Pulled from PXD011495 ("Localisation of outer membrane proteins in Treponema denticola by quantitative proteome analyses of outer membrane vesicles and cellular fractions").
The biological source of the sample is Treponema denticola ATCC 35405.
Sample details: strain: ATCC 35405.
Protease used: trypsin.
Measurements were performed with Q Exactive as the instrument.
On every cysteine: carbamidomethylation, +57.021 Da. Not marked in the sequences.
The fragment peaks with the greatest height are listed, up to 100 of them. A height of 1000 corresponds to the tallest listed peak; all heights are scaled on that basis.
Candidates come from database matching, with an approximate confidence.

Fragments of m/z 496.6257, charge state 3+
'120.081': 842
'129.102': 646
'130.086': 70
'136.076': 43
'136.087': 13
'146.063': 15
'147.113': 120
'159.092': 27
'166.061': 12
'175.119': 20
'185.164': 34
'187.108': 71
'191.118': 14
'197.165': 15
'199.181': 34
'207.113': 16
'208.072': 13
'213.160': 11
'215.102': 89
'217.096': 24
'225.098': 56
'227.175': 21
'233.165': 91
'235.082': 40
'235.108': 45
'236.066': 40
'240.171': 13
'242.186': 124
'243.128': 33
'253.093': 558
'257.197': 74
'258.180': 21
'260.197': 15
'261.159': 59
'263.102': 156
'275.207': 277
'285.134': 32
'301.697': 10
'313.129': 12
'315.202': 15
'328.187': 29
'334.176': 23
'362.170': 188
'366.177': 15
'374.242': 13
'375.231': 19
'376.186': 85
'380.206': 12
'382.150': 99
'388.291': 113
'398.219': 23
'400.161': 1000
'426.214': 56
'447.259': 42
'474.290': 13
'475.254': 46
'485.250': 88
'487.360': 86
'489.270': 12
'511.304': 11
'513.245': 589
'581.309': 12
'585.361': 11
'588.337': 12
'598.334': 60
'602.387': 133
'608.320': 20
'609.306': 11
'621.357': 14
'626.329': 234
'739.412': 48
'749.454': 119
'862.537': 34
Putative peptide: DHFIILFDVIKK
Probability correct: 99%
Error: +0.3 ppm; Share of listed intensity explained: 92%; Bond coverage: 10 of 11; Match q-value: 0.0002; From protein: Adenylate/guanylate cyclase catalytic domain protein (TDE_0205, Q73R86); Residues: 208-219; Taxon: Treponema denticola; Stretches of unproven order: D1-H2
Peak assignments: Imm-F = 120.081; y1-H2O = 129.102; y1-NH3 = 130.086; y1 = 147.113; int VI-CO = 185.164; int DV-CO = 187.108; int II-CO = 199.181; int VI = 213.160; int DV = 215.102; a2 = 225.098; int II = 227.175; int FI-CO = 233.165; b2-H2O = 235.082; int FD-CO = 235.108; int IK = 242.186; b2 = 253.093; y2-H2O = 257.197; y2-NH3 = 258.180; int FI = 261.159; int FD = 263.102; y2 = 275.207; int HF = 285.134; y5 2+ = 301.697; int DVI = 328.187; int FDV = 362.170; int FII = 374.242; y6 2+ = 375.231; int LFD = 376.186; b3-H2O = 382.150; y3 = 388.291; int HFI = 398.219; b3 = 400.161; int LFDV = 475.254; a4 = 485.250; y4 = 487.360; int ILFD = 489.270; int HFII = 511.304; b4 = 513.245; y5-NH3 = 585.361; b10-H2O 2+ = 598.334; y5 = 602.387; b5-H2O = 608.320; b5 = 626.329; b6 = 739.412; y6 = 749.454; y7 = 862.537